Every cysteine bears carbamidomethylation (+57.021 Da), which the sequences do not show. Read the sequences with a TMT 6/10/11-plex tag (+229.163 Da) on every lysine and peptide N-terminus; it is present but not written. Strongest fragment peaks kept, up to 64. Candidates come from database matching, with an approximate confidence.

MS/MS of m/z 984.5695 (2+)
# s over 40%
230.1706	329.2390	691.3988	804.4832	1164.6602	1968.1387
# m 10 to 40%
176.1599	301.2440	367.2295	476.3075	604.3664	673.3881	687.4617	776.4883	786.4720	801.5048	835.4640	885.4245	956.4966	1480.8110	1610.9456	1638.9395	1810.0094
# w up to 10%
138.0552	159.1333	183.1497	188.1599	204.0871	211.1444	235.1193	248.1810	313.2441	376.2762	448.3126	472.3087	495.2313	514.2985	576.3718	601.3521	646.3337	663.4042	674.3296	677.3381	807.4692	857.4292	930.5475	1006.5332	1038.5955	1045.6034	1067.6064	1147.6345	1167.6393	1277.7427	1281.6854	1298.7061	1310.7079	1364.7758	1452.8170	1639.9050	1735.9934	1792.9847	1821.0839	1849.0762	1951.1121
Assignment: VFQSLPHENKPLT, high
Mods: only the fixed ones; Chemical formula: C85[13C]8H148N20[15N]2O24; Theoretical neutral mass: 1967.1246 Da; Error: -0.1 ppm; Matched intensity: 78%; Backbone bonds with an ion: 12 of 12; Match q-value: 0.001; Protein match: Cystatin-B (CSTB, P04080); Protein's organism: Homo sapiens; Order not shown by the fragments: none
Fragment ions:
- intact tag, 230.1706
- prec, 1968.1387
- b4, 691.3988
- y8, 1164.6602
- b5, 804.4832
- b1, 329.2390
- b10, 1638.9395
- a10, 1610.9456
- b3, 604.3664
- a1, 301.2440
- b2, 476.3075
- internal PHENK, 835.4640
- a5, 776.4883
- y5, 801.5048
- b5-H2O, 786.4720
- b4-H2O, 673.3881
- y4, 687.4617
- y6, 930.5475
- a4, 663.4042
- b9, 1281.6854
- a12, 1821.0839
- b12, 1849.0762
- b7, 1038.5955
- y7, 1067.6064
- a3, 576.3718
- internal PH, 235.1193
- b8, 1167.6393
- b11, 1735.9934
- y12, 1639.9050
- internal NK, 472.3087
- y10, 1364.7758
- y9, 1277.7427
- internal ENK, 601.3521
- a2, 448.3126
- y8-NH3, 1147.6345
- internal LP-CO, 183.1497
- internal LP, 211.1444

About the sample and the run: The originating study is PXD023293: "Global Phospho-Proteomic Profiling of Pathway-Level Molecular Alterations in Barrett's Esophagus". In terms of species, the sample is from Homo sapiens. Enzyme: trypsin. Data were collected on Q Exactive HF-X. Where isotope peaks gave a fragment's charge, it was converted to its singly charged m/z.